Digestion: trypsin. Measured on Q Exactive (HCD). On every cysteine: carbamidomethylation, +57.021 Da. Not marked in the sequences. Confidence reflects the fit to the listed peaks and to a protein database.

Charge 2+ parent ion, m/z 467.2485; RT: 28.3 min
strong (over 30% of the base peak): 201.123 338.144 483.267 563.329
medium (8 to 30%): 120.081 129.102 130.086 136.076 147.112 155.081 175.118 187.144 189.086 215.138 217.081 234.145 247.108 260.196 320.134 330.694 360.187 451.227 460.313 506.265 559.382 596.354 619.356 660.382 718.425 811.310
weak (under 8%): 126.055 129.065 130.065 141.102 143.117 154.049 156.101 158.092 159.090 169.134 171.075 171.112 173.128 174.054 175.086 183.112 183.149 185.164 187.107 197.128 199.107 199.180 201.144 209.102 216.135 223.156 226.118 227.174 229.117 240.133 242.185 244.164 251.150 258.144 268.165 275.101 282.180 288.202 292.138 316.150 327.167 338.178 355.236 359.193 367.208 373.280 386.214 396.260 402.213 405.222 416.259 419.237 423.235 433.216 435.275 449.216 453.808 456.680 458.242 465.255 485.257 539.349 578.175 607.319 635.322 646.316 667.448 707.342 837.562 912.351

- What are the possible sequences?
  EAHIPPGGR (prob. 99%)

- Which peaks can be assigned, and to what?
  175.118 y1 | 386.214 y4 | 483.267 y5 | 596.354 y6 | 367.208 y7++ | 338.144 b3 | 451.227 b4 | 226.118 b4++ | 158.092 y1-NH3 | 320.134 b3-H2O | 433.216 b4-H2O | 423.235 a4 | 458.242 p-H2O++ | 419.237 internal AHIP

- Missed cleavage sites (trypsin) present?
  Zero.

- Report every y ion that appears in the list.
  y1, y4, y5, y6 and y7.

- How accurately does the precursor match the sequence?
  Calculated m/z 467.2487 implies an error of -0.4 ppm.